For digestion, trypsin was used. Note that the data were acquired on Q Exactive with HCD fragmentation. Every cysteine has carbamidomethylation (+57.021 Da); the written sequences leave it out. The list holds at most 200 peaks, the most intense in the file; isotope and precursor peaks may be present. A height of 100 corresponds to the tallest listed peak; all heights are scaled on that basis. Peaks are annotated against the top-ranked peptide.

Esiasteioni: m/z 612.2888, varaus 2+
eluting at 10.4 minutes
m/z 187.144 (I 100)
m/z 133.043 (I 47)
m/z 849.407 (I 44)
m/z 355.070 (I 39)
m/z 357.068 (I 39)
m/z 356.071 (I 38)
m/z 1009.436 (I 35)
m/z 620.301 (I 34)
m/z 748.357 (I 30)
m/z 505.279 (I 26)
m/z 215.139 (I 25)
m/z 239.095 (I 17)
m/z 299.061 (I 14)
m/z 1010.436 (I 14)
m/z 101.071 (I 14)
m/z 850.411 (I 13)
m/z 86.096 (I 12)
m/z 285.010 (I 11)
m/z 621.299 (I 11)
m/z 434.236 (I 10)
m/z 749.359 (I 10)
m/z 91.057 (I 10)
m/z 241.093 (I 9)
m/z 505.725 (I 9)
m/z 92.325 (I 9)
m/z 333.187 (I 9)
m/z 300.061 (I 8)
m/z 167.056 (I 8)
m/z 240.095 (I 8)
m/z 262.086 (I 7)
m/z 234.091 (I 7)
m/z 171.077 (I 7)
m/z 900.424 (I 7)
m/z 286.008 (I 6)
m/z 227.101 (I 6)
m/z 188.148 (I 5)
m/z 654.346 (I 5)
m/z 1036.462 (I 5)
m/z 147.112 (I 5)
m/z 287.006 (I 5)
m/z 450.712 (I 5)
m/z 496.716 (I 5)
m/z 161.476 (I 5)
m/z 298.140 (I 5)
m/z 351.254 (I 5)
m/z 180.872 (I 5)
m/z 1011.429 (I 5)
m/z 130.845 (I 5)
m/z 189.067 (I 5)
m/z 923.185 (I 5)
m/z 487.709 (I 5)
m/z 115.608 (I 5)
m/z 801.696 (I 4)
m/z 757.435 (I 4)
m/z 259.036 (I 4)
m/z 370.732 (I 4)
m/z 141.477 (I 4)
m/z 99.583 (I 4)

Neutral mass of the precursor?
Subtract 1.00728 from the m/z and multiply the result by 2: 1222.563 Da.

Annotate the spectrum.
y3 (333.187), y4 (434.236), y5 (505.279), y6 (620.301), y7 (748.357), y8 (849.407), y9 (1009.436), b2 (215.139), a2 (187.144), internal CT-CO (234.091), internal CT (262.086), imm(L/I) (86.096), imm(Q) (101.071), imm(C(cam)) (133.043), a2+i (188.148), y6+i (621.299), y7+i (749.359), y8+i (850.411), y9+i (1010.436)

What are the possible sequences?
  TLCTQDATTGR	0.99

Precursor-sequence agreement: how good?
We calculate m/z 612.2879, so the error is +1.5 ppm.

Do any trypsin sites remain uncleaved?
Missed cleavages: none.

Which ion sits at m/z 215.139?
mz=215.139; ion=b2; description=the first 2 residues (TL), charge 1+

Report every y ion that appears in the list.
y3, y4, y5, y6, y7, y8 and y9.